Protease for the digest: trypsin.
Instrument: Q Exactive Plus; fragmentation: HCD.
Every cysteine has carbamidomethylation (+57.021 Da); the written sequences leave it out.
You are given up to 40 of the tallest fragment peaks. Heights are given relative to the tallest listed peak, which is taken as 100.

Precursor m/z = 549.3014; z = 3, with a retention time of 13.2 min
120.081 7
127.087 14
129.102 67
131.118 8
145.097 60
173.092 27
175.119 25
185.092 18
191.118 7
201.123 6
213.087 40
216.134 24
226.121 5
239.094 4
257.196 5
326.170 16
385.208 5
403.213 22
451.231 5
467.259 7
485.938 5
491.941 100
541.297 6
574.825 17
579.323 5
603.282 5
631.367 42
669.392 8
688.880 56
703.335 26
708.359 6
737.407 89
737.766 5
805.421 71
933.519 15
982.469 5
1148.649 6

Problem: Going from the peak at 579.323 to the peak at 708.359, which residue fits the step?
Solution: The difference is 129.036, which corresponds to glutamate (E), residue mass 129.043.

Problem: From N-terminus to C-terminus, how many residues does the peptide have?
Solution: A total of 14 residues.

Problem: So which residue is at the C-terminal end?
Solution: That is arginine (R).

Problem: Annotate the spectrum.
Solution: 175.119 y1 | 451.231 y3 | 226.121 y3++ | 579.323 y4 | 708.359 y5 | 805.421 y6 | 403.213 y6++ | 933.519 y7 | 467.259 y7++ | 1148.649 y9 | 574.825 y9++ | 631.367 y10++ | 688.880 y11++ | 737.407 y12++ | 491.941 y12+++ | 173.092 b2 | 145.097 a2 | 185.092 int. PD-CO | 201.123 int. LS | 213.087 int. PD | 216.134 int. SK | 257.196 int. KK | 326.170 int. PDL | 541.297 int. PDLSK | 669.392 int. PDLSKK | 120.081 Imm-F

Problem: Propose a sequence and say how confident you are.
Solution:
1. ATPDLSKKPEKFER (99%)